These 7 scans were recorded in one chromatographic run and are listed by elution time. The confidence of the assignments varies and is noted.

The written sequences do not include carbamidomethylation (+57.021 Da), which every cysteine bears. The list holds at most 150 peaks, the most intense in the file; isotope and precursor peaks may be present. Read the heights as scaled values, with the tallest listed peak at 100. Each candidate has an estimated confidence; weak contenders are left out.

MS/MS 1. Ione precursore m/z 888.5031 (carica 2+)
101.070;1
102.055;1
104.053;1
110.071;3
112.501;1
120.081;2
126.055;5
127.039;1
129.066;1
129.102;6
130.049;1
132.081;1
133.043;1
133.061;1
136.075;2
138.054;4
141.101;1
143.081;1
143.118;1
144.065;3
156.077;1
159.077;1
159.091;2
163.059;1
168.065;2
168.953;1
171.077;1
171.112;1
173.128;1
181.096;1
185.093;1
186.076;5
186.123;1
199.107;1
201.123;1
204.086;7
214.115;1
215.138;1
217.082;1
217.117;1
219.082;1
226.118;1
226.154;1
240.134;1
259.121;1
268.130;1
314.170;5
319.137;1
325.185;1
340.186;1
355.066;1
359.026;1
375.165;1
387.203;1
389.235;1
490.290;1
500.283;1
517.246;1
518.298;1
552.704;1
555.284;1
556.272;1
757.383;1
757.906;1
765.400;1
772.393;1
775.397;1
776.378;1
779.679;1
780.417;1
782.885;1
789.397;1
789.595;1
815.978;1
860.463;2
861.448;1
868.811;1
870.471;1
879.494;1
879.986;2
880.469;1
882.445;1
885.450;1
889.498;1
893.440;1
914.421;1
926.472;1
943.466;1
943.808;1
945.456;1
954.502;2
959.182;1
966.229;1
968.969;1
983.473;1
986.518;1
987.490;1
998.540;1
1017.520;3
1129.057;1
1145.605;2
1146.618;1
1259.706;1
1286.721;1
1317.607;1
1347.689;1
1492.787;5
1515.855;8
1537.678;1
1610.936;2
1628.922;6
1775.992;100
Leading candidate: GLISFIKQQRDTKLE - high, 90%
Error: -1.4 ppm
Intensity explained: 16%
Cleavages seen: 9 of 14
Protein: Glucose-6-phosphate isomerase (Gpi, P06745)
Taxon: Mus musculus
Precursor neutral mass: 1774.992 Da
Ion assignments:
- Q immonium, 101.07
- F immonium, 120.08
- y(1)-H2O, 130.05
- a(2), 143.12
- b(2), 171.11
- y(3), 389.24
- y(4), 490.29
- b(5)-H2O, 500.28
- b(5), 518.30
- parent-H2O^2+, 879.49
- parent-NH3^2+, 879.99
- b(9)-NH3, 998.54
- y(8), 1017.52
- y(9), 1145.61
- y(9) 13C, 1146.62
- b(11), 1286.72
- y(12), 1492.79
- b(13), 1515.86
- b(14)-H2O, 1610.94
- b(14), 1628.92

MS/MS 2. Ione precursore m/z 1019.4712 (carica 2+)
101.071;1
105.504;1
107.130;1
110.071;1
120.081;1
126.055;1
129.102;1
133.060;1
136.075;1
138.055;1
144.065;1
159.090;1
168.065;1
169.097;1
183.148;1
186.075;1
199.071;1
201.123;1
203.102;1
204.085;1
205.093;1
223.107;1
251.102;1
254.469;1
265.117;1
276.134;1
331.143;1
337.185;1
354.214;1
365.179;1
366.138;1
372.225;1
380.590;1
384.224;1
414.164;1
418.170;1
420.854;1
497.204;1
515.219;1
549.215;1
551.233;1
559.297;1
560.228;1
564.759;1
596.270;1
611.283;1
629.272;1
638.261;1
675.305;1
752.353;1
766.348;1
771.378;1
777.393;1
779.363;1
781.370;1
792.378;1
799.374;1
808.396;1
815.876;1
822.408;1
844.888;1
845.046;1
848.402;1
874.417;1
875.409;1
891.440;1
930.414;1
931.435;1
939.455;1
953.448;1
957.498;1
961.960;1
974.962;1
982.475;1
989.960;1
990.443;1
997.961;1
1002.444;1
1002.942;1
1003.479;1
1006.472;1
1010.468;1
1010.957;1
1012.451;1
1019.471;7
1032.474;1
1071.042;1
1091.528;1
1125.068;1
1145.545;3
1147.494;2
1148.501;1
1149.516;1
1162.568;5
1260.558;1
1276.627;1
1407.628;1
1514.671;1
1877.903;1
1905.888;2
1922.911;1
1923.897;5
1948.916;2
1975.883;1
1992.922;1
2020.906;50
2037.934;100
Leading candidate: SYYTVFDRDNNRVGFAN - low, 60%; or another sequence or form - low, 40%
Precursor neutral mass: 2036.928 Da
Ion assignments:
- F immonium, 120.08
- y(1), 133.06
- Y immonium, 136.08
- a(2), 223.11
- b(2), 251.10
- b(3), 414.16
- b(4)-H2O, 497.20
- b(4), 515.22
- b(5)-H2O, 596.27
- b(12)^2+, 766.35
- y(7), 777.39
- b(13)^2+, 815.88
- y(8)-NH3, 874.42
- y(8), 891.44
- b(16)^2+, 953.45
- y(9), 1006.47
- parent-H2O^2+, 1010.47
- parent-NH3^2+, 1010.96
- parent^2+, 1019.47
- b(8), 1032.47
- y(10)-NH3, 1145.55
- b(9), 1147.49
- b(9) 13C, 1148.50
- y(10), 1162.57
- y(11)-NH3, 1260.56
- y(12)-NH3, 1407.63
- b(12)-NH3, 1514.67
- a(16), 1877.90
- b(16), 1905.89
- parent, 2037.93

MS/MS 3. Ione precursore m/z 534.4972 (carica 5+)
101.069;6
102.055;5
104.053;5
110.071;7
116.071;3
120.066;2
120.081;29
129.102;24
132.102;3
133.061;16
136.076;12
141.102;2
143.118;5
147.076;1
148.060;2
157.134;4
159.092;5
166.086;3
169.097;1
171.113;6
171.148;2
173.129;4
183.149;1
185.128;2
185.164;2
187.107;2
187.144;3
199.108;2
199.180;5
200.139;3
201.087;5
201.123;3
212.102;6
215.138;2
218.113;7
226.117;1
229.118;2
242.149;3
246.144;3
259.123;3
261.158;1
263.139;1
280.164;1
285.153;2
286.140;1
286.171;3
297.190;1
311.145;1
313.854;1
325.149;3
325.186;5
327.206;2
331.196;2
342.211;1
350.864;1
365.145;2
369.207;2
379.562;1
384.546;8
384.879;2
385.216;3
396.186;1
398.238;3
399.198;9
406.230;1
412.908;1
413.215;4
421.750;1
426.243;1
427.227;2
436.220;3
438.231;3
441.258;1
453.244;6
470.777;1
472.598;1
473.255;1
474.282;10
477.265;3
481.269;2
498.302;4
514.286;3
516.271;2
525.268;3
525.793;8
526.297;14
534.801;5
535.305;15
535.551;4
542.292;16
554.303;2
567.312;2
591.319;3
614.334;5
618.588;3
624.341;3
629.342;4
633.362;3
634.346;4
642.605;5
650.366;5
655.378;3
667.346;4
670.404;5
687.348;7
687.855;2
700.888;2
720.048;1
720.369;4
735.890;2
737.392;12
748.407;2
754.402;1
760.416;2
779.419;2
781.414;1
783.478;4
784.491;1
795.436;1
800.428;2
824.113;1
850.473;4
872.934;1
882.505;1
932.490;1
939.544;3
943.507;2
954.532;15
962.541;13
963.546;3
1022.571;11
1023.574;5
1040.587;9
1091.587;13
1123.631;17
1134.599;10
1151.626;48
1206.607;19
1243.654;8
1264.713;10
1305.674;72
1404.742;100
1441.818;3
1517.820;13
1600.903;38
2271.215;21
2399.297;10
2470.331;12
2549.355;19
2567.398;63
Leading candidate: TPAKLNRQNQIVVDEIRERLFE - very high, 99%
Error: +1.5 ppm
Intensity explained: 50%
Cleavages seen: 13 of 21
Protein: Myeloperoxidase (Mpo, P11247)
Taxon: Mus musculus
Precursor neutral mass: 2667.450 Da
Ion assignments:
- Q immonium, 101.07
- E immonium, 102.06
- F immonium, 120.08
- internal-PA-CO, 141.10
- y(1), 148.06
- internal-PA, 169.10
- a(2), 171.11
- b(2), 199.11
- internal-AK, 200.14
- a(3), 242.15
- b(7)^3+, 261.16
- internal-PAK, 297.19
- b(10)^3+, 384.55
- b(10)^3+ 13C, 384.88
- b(4), 398.24
- y(7)-NH3^2+, 473.26
- y(21)^5+, 514.29
- b(10)-H2O^2+, 567.31
- b(11)-NH3^2+, 624.34
- y(17)^3+, 720.05
- y(20)^3+, 824.11
- y(7), 962.54
- y(7) 13C, 963.55
- y(8), 1091.59
- a(10), 1123.63
- b(10)-NH3, 1134.60
- b(10), 1151.63
- y(9), 1206.61
- b(11), 1264.71
- y(10), 1305.67
- y(11), 1404.74
- y(12), 1517.82
- y(18), 2271.22
- y(19), 2399.30
- y(20), 2470.33
- y(21), 2567.40

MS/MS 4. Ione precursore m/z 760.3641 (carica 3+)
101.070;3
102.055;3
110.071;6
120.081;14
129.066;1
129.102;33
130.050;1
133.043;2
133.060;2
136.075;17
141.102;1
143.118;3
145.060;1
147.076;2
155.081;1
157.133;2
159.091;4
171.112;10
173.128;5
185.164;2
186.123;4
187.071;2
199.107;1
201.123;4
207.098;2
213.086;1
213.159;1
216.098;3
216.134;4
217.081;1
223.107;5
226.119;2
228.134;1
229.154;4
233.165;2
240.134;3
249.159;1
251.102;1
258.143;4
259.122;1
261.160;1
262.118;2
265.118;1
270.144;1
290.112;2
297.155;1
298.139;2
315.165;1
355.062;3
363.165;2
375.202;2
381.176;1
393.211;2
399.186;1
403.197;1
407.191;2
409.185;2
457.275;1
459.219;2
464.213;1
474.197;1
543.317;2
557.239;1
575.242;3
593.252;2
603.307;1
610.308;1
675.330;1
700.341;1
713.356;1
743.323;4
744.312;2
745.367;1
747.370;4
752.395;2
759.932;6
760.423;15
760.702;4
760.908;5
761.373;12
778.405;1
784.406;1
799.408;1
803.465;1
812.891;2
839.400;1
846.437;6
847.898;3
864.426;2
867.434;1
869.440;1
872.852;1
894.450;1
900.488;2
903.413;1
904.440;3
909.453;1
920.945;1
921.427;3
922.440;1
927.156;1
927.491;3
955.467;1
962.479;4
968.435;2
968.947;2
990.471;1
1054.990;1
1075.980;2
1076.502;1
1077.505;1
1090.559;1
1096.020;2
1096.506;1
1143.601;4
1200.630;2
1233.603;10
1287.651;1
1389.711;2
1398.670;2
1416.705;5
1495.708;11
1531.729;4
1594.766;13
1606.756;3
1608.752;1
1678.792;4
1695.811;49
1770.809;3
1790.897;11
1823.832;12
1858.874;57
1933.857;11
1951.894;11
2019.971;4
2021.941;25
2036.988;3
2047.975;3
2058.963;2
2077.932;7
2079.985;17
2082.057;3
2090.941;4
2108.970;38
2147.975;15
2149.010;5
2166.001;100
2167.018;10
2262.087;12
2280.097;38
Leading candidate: IGSYYTVFDRDNNRVGFANA - high, 90%
Error: -2.7 ppm
Intensity explained: 51%
Cleavages seen: 10 of 19
Protein: Cathepsin D (Ctsd, P18242)
Taxon: Mus musculus
Precursor neutral mass: 2278.070 Da
Ion assignments:
- F immonium, 120.08
- Y immonium, 136.08
- a(2), 143.12
- internal-GS, 145.06
- b(2), 171.11
- internal-TV-CO, 173.13
- y(2)-NH3, 187.07
- internal-TV, 201.12
- internal-SY-CO, 223.11
- b(3)-H2O, 240.13
- internal-SY, 251.10
- b(3), 258.14
- internal-YT, 265.12
- internal-VGFA, 375.20
- b(4)-H2O, 403.20
- y(15)-H2O^2+, 839.40
- y(16)-NH3^2+, 921.43
- y(9), 962.48
- y(18)^2+, 1054.99
- y(10), 1077.51
- y(11), 1233.60
- y(13), 1495.71
- y(14), 1594.77
- y(15)-NH3, 1678.79
- y(15), 1695.81
- y(16), 1858.87
- y(17), 2021.94
- b(18)-NH3, 2058.96
- y(18), 2108.97
- y(19)-H2O, 2147.98
- y(19), 2166.00
- y(19) 13C, 2167.02

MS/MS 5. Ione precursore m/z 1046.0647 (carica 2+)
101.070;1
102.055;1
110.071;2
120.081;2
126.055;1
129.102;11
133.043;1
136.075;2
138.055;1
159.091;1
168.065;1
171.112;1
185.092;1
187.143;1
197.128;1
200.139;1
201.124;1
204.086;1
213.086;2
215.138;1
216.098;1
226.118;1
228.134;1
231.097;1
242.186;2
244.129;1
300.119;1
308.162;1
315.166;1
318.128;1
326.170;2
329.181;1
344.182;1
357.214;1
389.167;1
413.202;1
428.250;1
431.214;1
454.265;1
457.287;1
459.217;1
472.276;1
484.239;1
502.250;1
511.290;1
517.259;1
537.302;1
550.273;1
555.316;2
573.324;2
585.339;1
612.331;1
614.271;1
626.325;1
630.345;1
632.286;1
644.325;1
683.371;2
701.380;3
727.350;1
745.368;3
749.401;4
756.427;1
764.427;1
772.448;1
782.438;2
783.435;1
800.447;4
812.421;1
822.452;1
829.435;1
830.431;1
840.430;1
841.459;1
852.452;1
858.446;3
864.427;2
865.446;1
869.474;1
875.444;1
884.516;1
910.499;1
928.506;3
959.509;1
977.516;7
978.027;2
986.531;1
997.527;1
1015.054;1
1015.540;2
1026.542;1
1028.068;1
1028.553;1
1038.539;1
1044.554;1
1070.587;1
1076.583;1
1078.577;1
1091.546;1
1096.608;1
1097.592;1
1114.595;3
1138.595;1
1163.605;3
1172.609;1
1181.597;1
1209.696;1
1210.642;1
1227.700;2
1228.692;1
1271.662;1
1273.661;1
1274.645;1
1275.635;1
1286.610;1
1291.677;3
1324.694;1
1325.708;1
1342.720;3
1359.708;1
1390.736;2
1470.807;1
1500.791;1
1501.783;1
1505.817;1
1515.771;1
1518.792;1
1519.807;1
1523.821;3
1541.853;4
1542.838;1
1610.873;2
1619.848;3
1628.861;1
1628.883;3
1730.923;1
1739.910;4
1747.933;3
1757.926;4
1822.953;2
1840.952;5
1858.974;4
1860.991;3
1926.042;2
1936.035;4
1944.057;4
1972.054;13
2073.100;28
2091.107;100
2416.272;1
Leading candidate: ETLKTQVQSVIDKASETLT - very high, 99%
Error: +2.0 ppm
Intensity explained: 69%
Cleavages seen: 17 of 18
Protein: Apolipoprotein A-I (Apoa1, Q00623)
Taxon: Mus musculus
Precursor neutral mass: 2090.115 Da
Ion assignments:
- Q immonium, 101.07
- a(1), 102.06
- internal-KA, 200.14
- b(2)-H2O, 213.09
- y(2)-H2O, 215.14
- internal-QS, 216.10
- internal-QV, 228.13
- b(2), 231.10
- internal-LK, 242.19
- internal-DK, 244.13
- internal-SET-H2O, 300.12
- internal-VQS, 315.17
- internal-SET, 318.13
- b(3)-H2O, 326.17
- internal-TQV, 329.18
- b(3), 344.18
- internal-IDK, 357.21
- internal-ASET, 389.17
- internal-QSVI, 428.25
- internal-SETL, 431.21
- b(4)-H2O, 454.27
- b(4), 472.28
- y(5), 550.27
- b(5)-H2O, 555.32
- b(5), 573.32
- b(6)-H2O, 683.37
- b(6), 701.38
- y(7), 749.40
- b(7)-H2O, 782.44
- b(7)-H2O 13C, 783.44
- b(7), 800.45
- y(8), 864.43
- b(8)-H2O, 910.50
- b(8), 928.51
- y(9)-H2O, 959.51
- y(9), 977.52
- b(18)^2+, 986.53
- b(9)-H2O, 997.53
- b(9), 1015.54
- y(10), 1076.58
- b(10)-H2O, 1096.61
- b(10)-NH3, 1097.59
- b(10), 1114.60
- y(11), 1163.61
- b(11)-H2O, 1209.70
- b(11), 1227.70
- b(11) 13C, 1228.69
- y(12)-H2O, 1273.66
- y(12)-NH3, 1274.65
- y(12), 1291.68
- b(12)-H2O, 1324.69
- b(12)-H2O 13C, 1325.71
- b(12), 1342.72
- y(13), 1390.74
- b(13), 1470.81
- y(14)-H2O, 1500.79
- y(14)-H2O 13C, 1501.78
- y(14), 1518.79
- y(14) 13C, 1519.81
- b(14)-H2O, 1523.82
- b(14), 1541.85
- b(15)-H2O, 1610.87
- y(15), 1619.85
- b(15), 1628.88
- y(16)-NH3, 1730.92
- b(16)-H2O, 1739.91
- y(16), 1747.93
- b(16), 1757.93
- b(17)-H2O, 1840.95
- b(17), 1858.97
- y(18)-H2O, 1944.06
- b(18), 1972.05
- parent, 2091.11

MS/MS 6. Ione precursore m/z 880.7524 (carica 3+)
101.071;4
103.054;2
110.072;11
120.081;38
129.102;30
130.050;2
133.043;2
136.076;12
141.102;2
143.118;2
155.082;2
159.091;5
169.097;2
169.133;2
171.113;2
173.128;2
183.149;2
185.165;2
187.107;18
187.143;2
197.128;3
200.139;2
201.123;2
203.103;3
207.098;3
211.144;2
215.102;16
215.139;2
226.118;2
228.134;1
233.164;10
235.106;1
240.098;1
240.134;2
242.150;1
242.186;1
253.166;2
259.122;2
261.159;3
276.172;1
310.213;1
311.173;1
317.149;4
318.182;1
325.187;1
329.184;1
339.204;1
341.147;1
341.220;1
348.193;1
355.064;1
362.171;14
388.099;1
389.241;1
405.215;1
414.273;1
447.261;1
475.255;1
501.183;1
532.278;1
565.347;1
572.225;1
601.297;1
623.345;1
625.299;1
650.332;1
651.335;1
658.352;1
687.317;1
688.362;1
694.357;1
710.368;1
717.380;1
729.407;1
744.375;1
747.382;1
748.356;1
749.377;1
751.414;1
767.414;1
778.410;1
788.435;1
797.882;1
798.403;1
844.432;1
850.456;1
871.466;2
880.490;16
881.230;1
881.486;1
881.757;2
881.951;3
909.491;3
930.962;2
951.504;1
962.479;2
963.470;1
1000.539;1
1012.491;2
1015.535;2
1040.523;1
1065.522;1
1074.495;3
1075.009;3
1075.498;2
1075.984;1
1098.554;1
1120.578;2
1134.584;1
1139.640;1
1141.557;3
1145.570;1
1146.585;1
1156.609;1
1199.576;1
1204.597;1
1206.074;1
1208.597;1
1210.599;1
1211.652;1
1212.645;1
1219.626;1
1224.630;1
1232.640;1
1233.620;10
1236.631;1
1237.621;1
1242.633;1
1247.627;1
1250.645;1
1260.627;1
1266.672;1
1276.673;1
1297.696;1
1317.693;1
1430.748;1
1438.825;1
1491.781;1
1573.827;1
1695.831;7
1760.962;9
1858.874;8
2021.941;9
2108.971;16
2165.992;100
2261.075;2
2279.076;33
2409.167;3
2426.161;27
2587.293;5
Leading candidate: DVFIGSYYTVFDRDNNRVGFANA - high, 90%
Error: -1.9 ppm
Intensity explained: 62%
Cleavages seen: 11 of 22
Protein: Cathepsin D (Ctsd, P18242)
Taxon: Mus musculus
Precursor neutral mass: 2639.235 Da
Ion assignments:
- F immonium, 120.08
- Y immonium, 136.08
- internal-IG-CO, 143.12
- internal-IG, 171.11
- internal-TV-CO, 173.13
- a(2), 187.11
- internal-TV, 201.12
- b(2), 215.10
- internal-FI-CO, 233.16
- internal-FI, 261.16
- internal-FIG, 318.18
- internal-TVF, 348.19
- b(3), 362.17
- internal-FIGS, 405.22
- a(4), 447.26
- b(4), 475.26
- b(5), 532.28
- b(6)-H2O, 601.30
- y(13)^2+, 748.36
- y(14)^2+, 797.88
- y(9), 962.48
- y(19)-H2O^2+, 1074.50
- y(11), 1233.62
- y(15), 1695.83
- y(16), 1858.87
- y(17), 2021.94
- y(18), 2108.97
- y(19), 2165.99
- y(20)-H2O, 2261.08
- y(20), 2279.08
- y(21), 2426.16

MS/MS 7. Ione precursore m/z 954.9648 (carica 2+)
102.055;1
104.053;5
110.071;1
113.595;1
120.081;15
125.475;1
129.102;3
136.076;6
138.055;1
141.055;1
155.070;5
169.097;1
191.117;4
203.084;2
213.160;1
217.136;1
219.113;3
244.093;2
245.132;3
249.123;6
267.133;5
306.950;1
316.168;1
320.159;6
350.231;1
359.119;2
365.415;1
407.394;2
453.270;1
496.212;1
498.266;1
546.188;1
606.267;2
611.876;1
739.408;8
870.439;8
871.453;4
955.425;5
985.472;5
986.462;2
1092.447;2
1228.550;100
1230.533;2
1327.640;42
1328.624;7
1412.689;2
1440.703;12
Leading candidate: [Acetyl]-ADLRQLMDNEVLMAFT - very high, 99%
Error: +1.5 ppm
Intensity explained: 81%
Cleavages seen: 8 of 15
Protein: Microsomal glutathione S-transferase 1 (Mgst1, Q91VS7)
Taxon: Mus musculus
Precursor neutral mass: 1907.915 Da
Ion assignments:
- y(1)-H2O, 102.06
- M immonium, 104.05
- F immonium, 120.08
- internal-AF-CO, 191.12
- internal-MA, 203.08
- internal-VL, 213.16
- internal-LM-CO, 217.14
- internal-AF, 219.11
- internal-NE, 244.09
- internal-LM, 245.13
- y(2)-H2O, 249.12
- y(2), 267.13
- internal-LMA, 316.17
- y(3)-H2O, 320.16
- internal-DNE, 359.12
- b(4), 498.27
- b(10)-NH3^2+, 606.27
- b(6), 739.41
- b(7), 870.44
- b(8), 985.47
- b(10), 1228.55
- b(11), 1327.64
- b(12), 1440.70

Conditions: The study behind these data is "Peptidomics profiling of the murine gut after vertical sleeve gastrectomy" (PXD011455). The sample is from Mus musculus. Conditions of this sample: extract: 80% acetonitrile supernatant, HLB solid phase extraction, reduced and alkylated peptides. Measurement was carried out with no protease digestion. Note that the instrument was Q Exactive.